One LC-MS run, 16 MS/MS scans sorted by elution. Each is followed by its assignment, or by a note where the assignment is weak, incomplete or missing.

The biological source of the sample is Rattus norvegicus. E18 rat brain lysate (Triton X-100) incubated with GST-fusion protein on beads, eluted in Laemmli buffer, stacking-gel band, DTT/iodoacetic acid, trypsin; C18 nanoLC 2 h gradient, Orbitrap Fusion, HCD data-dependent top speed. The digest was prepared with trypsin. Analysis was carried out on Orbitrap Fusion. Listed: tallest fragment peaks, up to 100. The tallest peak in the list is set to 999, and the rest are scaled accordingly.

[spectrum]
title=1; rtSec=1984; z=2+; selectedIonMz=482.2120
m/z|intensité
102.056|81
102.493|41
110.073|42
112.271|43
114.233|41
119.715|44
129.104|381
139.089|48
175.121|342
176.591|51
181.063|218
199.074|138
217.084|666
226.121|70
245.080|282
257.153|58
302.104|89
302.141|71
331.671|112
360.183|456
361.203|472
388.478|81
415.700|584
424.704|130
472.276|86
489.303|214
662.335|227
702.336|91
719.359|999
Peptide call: not identified

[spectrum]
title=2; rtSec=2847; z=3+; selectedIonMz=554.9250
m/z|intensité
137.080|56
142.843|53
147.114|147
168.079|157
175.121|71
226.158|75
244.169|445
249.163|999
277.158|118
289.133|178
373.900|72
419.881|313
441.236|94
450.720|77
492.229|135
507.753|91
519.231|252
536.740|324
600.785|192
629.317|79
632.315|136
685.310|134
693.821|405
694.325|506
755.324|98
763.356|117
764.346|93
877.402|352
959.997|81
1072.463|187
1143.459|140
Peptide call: unidentified

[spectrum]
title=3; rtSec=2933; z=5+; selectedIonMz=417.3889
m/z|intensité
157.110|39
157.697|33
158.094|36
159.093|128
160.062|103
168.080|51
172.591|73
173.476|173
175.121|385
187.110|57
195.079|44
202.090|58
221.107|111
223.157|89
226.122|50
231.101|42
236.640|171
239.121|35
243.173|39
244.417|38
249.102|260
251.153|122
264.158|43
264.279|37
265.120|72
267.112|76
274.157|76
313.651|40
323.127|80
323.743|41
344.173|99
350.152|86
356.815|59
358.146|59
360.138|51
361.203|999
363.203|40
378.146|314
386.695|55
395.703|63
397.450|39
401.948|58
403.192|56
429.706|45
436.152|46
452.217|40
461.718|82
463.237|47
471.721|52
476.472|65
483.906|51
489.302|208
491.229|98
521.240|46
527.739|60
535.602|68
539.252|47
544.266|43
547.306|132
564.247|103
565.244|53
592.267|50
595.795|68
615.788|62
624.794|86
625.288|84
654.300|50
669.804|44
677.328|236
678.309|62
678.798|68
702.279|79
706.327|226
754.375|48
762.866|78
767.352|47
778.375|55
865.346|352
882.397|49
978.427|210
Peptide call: YEEHLYERDEGDK[Carboxymethyl]WR - long shot, 35%
Marked peaks: 157.110 -> y1-H2O; 158.094 -> y1-NH3; 159.093 -> immonium W; 172.591 -> y2-NH3²⁺; 175.121 -> y1; 265.120 -> a2; 274.157 -> y3²⁺; 344.173 -> y2-NH3; 361.203 -> y2; 547.306 -> y3; 564.247 -> int YERD; 615.788 -> y9-H2O²⁺; 624.794 -> y9²⁺; 654.300 -> b5-H2O; 706.327 -> y10²⁺; 762.866 -> y11²⁺

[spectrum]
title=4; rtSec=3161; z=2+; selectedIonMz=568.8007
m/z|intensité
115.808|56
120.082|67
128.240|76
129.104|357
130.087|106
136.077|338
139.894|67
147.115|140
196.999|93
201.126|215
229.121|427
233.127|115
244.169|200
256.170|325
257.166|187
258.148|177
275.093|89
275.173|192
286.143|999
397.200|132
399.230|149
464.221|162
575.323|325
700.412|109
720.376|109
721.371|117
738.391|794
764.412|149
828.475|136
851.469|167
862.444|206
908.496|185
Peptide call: [Formyl]-SLGLYGKDQK - likely, 80%; S[Formyl]LGLYGKDQK - long shot, 10%
Marked peaks, assuming the first: 129.104 -> y1-H2O; 130.087 -> y1-NH3; 136.077 -> immonium Y; 147.115 -> y1; 201.126 -> a2; 229.121 -> b2; 257.166 -> y2-H2O; 258.148 -> a3; 275.173 -> y2; 286.143 -> b3; 399.230 -> b4; 464.221 -> int YGKD; 575.323 -> y5; 720.376 -> y6-H2O; 738.391 -> y6; 851.469 -> y7; 862.444 -> b8; 908.496 -> y8

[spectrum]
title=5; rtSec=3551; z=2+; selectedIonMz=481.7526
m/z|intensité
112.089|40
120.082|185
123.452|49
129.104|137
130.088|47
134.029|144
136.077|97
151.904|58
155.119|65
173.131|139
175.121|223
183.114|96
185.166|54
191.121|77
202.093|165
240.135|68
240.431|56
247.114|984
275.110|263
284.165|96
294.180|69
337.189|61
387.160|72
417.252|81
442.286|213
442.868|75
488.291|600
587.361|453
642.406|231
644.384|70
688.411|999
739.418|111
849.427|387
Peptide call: LC[Carboxymethyl]TVAT[Formyl]LR - very likely, 90%
Share of listed intensity explained: 63%; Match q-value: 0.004; Stretches of unproven order: T6-L7
Marked peaks: 112.089 -> immonium R-NH3; 175.121 -> y1; 247.114 -> a2; 275.110 -> b2; 294.180 -> y5²⁺; 417.252 -> y3; 488.291 -> y4; 587.361 -> y5; 688.411 -> y6; 849.427 -> y7

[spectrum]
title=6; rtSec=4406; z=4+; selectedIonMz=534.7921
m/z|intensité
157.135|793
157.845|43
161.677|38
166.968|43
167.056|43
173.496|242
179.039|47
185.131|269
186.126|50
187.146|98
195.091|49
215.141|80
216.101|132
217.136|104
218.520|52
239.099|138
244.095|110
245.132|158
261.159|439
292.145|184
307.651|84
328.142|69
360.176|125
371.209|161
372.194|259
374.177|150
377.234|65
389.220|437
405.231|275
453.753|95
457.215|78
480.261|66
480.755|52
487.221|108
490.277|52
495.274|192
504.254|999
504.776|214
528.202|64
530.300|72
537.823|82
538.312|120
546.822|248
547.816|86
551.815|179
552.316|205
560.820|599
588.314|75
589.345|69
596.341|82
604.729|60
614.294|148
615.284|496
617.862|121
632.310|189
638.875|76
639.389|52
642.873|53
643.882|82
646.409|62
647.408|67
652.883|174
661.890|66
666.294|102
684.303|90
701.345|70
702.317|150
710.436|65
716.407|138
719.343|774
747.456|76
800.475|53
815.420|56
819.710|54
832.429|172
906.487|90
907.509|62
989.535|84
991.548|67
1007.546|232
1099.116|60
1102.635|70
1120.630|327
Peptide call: ALPGHLKPFETLLSQN[Deamidated]QGGK - very likely, 90%
Share of listed intensity explained: 50%; Stretches of unproven order: A1-L2, P3-F9, E10-T11, G18-K20
Marked peaks: 157.135 -> a2; 185.131 -> b2; 186.126 -> y2-H2O; 261.159 -> y3; 292.145 -> int PGH; 360.176 -> y7²⁺; 371.209 -> y4-H2O; 372.194 -> y4-NH3; 374.177 -> int PFE; 389.220 -> y4; 405.231 -> int LPGH; 487.221 -> y5-NH3; 504.254 -> y5; 530.300 -> precursor-H2O⁴⁺; 588.314 -> y11²⁺; 596.341 -> b11²⁺; 615.284 -> y6-NH3; 632.310 -> y6; 643.882 -> b12-H2O²⁺; 652.883 -> b12²⁺; 702.317 -> y7-NH3; 719.343 -> y7; 832.429 -> y8

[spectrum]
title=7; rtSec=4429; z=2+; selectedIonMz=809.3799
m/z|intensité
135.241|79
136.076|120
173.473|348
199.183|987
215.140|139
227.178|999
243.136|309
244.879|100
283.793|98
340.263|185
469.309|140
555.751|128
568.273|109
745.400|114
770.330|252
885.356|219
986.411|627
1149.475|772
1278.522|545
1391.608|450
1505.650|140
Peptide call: LLLEYTDS[Formyl]SYEEK - toss-up, 45%; LLLEYTDSS[Formyl]YEEK - toss-up, 45%
Marked peaks, assuming the first: 136.076 -> immonium Y; 199.183 -> a2; 215.140 -> int LE-CO; 227.178 -> b2; 243.136 -> int LE; 340.263 -> b3; 469.309 -> b4; 568.273 -> y4; 770.330 -> y6; 885.356 -> y7; 986.411 -> y8; 1149.475 -> y9; 1278.522 -> y10; 1391.608 -> y11

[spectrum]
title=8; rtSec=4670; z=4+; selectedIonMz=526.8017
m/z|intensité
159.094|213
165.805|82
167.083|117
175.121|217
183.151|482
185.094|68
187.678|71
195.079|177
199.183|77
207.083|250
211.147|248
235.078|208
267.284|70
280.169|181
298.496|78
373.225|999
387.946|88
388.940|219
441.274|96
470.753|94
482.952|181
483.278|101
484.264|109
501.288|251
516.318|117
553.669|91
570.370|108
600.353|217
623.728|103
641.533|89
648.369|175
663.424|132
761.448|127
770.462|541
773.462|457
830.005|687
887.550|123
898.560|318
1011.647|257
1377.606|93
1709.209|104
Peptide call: M[Oxidation]SPILGYWKIKGLVQPTR with an M+1 precursor - near certain, 98%
Share of listed intensity explained: 73%; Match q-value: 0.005; Stretches of unproven order: M1-S2, P3-I4, G6-Y7, G12-L13, P16-T17
Marked peaks: 159.094 -> immonium W; 167.083 -> int SP-H2O; 175.121 -> y1; 183.151 -> int PI-CO; 185.094 -> int SP; 207.083 -> a2; 211.147 -> int PI; 235.078 -> b2; 373.225 -> y3; 441.274 -> y8-NH3²⁺; 483.278 -> y4-H2O; 484.264 -> y4-NH3; 501.288 -> y4; 553.669 -> y14³⁺; 570.370 -> y10²⁺; 600.353 -> y5; 663.424 -> y11²⁺; 770.462 -> y7; 773.462 -> y13²⁺; 830.005 -> y14²⁺; 898.560 -> y8; 1011.647 -> y9

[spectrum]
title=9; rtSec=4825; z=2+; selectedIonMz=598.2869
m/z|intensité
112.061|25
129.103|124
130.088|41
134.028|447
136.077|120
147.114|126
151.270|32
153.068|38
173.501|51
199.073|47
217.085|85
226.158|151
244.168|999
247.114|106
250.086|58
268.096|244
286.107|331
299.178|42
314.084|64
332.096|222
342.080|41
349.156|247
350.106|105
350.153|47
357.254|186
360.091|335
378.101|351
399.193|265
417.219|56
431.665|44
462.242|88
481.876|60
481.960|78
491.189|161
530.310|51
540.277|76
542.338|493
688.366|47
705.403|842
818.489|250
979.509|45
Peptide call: [Formyl]-STC[Carboxymethyl]LYGQLPK - likely, 80%; S[Formyl]TC[Carboxymethyl]LYGQLPK - long shot, 5%
Marked peaks, assuming the first: 129.103 -> y1-H2O; 130.088 -> y1-NH3; 136.077 -> immonium Y; 147.114 -> y1; 199.073 -> b2-H2O; 217.085 -> b2; 226.158 -> y2-H2O; 244.168 -> y2; 299.178 -> int GQL; 349.156 -> int YGQ; 350.106 -> a3; 357.254 -> y3; 360.091 -> b3-H2O; 378.101 -> b3; 462.242 -> int LYGQ; 491.189 -> b4; 542.338 -> y5; 705.403 -> y6; 818.489 -> y7; 979.509 -> y8

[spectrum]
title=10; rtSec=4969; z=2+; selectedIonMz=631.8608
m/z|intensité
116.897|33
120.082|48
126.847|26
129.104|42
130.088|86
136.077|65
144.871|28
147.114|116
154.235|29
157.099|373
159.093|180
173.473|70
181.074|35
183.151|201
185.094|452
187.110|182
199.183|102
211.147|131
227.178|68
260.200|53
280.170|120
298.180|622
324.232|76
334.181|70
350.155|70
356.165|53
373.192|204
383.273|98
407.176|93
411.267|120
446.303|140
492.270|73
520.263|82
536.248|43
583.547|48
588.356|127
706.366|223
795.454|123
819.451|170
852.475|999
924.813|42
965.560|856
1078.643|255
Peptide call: SPILGYWK[Carboxymethyl]IK - likely, 75%
Marked peaks: 129.104 -> y1-H2O; 130.088 -> y1-NH3; 136.077 -> immonium Y; 147.114 -> y1; 157.099 -> a2; 159.093 -> immonium W; 183.151 -> int PI-CO; 185.094 -> b2; 199.183 -> int IL-CO; 211.147 -> int PI; 227.178 -> int IL; 260.200 -> y2; 280.170 -> b3-H2O; 298.180 -> b3; 324.232 -> int PIL; 334.181 -> int LGY; 350.155 -> int YW; 373.192 -> int WK[Carboxymethyl]; 383.273 -> a4; 407.176 -> int GYW; 411.267 -> b4; 446.303 -> y3; 520.263 -> int LGYW; 588.356 -> y9²⁺; 795.454 -> y5; 852.475 -> y6; 965.560 -> y7; 1078.643 -> y8

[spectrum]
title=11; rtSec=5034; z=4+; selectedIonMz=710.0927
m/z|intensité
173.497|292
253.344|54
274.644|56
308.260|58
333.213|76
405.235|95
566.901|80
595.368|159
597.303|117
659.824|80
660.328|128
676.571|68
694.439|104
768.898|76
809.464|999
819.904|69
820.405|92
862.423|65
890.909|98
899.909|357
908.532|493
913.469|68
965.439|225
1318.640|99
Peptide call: LVRPEVDVMC[Carboxymethyl]TAFHDNEETFLK[Carboxymethyl]K - long shot, 35%
Marked peaks: 333.213 -> y2; 405.235 -> b7²⁺; 595.368 -> b5; 659.824 -> y10²⁺; 660.328 -> y10²⁺+i; 694.439 -> b6; 809.464 -> b7; 819.904 -> b14-H2O²⁺; 820.405 -> b14-NH3²⁺; 890.909 -> y14-H2O²⁺; 899.909 -> y14²⁺; 908.532 -> b8; 965.439 -> y15²⁺; 1318.640 -> y10

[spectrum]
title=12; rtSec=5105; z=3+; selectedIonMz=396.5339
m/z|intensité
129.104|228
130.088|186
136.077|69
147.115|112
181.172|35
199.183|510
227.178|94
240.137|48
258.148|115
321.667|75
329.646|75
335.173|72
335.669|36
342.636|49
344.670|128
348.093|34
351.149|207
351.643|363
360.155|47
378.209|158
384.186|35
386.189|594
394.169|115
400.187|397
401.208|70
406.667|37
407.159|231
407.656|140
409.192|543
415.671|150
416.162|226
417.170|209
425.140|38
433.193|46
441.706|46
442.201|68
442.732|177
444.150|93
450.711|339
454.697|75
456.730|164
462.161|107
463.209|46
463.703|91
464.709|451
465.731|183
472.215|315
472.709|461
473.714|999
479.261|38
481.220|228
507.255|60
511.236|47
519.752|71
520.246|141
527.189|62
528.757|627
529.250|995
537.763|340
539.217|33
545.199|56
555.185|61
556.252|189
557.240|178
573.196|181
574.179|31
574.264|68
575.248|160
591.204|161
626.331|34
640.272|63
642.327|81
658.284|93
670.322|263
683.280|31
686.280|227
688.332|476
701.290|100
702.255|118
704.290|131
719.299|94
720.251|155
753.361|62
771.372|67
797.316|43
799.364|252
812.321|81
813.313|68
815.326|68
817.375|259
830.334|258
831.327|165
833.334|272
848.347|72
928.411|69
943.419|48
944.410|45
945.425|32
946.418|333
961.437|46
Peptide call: LLLEYLEEK with a calcium ion in place of two protons (+37.947 Da); the site is not settled - very likely, 90%
Marked peaks: 129.104 -> y1-H2O; 130.088 -> y1-NH3; 136.077 -> immonium Y; 147.115 -> y1; 199.183 -> a2; 227.178 -> b2; 258.148 -> y2-H2O; 351.149 -> y5-H2O²⁺; 351.643 -> y5-NH3²⁺; 360.155 -> y5²⁺; 415.671 -> y6-H2O²⁺; 416.162 -> y6-NH3²⁺; 425.140 -> y3-H2O; 444.150 -> int YLE[Cation:Ca]; 472.215 -> y7-H2O²⁺; 472.709 -> y7-NH3²⁺; 481.220 -> y7²⁺; 528.757 -> y8-H2O²⁺; 529.250 -> y8-NH3²⁺; 537.763 -> y8²⁺; 573.196 -> int EYLE[Cation:Ca]; 701.290 -> y5-H2O; 719.299 -> y5; 830.334 -> y6-H2O; 831.327 -> y6-NH3; 848.347 -> y6; 943.419 -> y7-H2O; 944.410 -> y7-NH3; 961.437 -> y7

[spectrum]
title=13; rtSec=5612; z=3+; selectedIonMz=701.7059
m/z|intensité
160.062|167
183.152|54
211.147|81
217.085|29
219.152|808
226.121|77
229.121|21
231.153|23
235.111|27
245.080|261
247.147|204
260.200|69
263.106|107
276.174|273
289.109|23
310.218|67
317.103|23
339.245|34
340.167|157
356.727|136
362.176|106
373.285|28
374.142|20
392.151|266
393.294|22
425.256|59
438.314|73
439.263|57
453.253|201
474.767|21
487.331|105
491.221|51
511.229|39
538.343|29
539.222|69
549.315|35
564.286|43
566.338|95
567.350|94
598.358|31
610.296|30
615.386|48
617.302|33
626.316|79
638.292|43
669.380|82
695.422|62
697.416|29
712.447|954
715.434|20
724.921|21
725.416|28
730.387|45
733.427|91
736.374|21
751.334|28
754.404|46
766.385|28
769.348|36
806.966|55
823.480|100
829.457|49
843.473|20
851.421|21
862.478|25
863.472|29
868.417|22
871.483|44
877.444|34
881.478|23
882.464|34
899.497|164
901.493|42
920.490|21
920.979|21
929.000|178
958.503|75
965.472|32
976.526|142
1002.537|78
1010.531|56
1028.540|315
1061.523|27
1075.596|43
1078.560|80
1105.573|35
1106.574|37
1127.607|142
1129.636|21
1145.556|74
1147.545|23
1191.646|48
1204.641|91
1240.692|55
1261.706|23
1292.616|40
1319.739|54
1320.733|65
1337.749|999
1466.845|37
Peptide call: no peptide assigned

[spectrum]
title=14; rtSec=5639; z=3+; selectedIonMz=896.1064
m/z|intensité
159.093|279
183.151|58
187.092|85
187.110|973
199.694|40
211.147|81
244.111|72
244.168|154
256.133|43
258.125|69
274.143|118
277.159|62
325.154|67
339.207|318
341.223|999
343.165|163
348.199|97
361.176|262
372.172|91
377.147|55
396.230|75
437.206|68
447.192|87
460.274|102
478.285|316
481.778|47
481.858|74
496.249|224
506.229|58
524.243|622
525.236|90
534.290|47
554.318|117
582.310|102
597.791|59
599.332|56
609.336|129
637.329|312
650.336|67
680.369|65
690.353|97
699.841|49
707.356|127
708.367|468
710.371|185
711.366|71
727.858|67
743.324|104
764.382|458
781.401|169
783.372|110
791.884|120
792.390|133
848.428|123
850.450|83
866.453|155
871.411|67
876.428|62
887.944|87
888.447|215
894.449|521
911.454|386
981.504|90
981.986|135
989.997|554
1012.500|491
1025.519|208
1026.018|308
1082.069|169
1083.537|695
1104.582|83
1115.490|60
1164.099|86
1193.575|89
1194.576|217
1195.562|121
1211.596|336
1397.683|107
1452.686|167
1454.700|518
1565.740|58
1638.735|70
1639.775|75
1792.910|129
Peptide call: SSK[Carboxymethyl]YIAWPLQGWQATFGGGDHPPK - likely, 70%
Marked peaks: 159.093 -> immonium W; 183.151 -> int PL-CO; 211.147 -> int PL; 244.111 -> int GW; 244.168 -> y2; 256.133 -> int SK[Carboxymethyl]-H2O; 274.143 -> int SK[Carboxymethyl]; 277.159 -> int YI; 339.207 -> int PLQ; 341.223 -> y3; 343.165 -> b3-H2O; 348.199 -> int YIA; 361.176 -> b3; 372.172 -> int QGW; 396.230 -> int PLQG; 437.206 -> int SK[Carboxymethyl]Y; 460.274 -> y4-H2O; 478.285 -> y4; 496.249 -> b8²⁺; 506.229 -> b4-H2O; 524.243 -> b4; 582.310 -> int PLQGW; 597.791 -> y12-NH3²⁺; 609.336 -> a5; 637.329 -> b5; 650.336 -> y6; 680.369 -> a6; 690.353 -> b6-H2O; 707.356 -> y7; 708.367 -> b6; 710.371 -> int PLQGWQ; 727.858 -> y14²⁺; 764.382 -> y8; 783.372 -> y15-NH3²⁺; 791.884 -> y15²⁺; 792.390 -> y15²⁺+i; 848.428 -> y16²⁺; 866.453 -> a7; 876.428 -> b7-H2O; 887.944 -> y17-H2O²⁺; 888.447 -> b15²⁺; 894.449 -> b7; 911.454 -> y9; 981.504 -> b17-H2O²⁺; 981.986 -> b17-NH3²⁺; 989.997 -> y18²⁺; 1012.500 -> y10; 1025.519 -> y19²⁺; 1026.018 -> y19²⁺+i; 1082.069 -> y20²⁺; 1083.537 -> y11; 1104.582 -> b9; 1193.575 -> y12-H2O; 1194.576 -> y12-NH3; 1211.596 -> y12; 1397.683 -> y13; 1454.700 -> y14; 1565.740 -> y15-NH3; 1792.910 -> y17

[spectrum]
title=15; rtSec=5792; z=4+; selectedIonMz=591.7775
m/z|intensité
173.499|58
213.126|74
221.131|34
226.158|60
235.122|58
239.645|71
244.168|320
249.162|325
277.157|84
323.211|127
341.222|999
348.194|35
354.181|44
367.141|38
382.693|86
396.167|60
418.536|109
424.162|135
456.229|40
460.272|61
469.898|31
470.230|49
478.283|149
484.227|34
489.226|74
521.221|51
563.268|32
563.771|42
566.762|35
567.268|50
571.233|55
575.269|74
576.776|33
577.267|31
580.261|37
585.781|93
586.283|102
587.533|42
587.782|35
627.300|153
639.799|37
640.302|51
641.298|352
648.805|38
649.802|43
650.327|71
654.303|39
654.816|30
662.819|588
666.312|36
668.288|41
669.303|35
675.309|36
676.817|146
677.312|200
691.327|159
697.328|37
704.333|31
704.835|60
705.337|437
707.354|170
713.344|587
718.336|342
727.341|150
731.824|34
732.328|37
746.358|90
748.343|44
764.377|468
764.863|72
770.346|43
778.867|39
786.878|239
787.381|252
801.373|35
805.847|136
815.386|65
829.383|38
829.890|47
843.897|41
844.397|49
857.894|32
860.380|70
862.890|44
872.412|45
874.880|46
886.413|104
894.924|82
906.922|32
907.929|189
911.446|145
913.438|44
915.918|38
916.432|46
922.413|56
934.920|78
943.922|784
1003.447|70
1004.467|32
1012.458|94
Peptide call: none found

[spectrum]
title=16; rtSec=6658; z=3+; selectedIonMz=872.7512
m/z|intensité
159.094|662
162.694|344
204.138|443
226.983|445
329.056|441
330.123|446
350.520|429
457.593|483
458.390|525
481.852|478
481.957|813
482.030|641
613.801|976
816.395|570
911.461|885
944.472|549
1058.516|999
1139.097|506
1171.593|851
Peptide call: unknown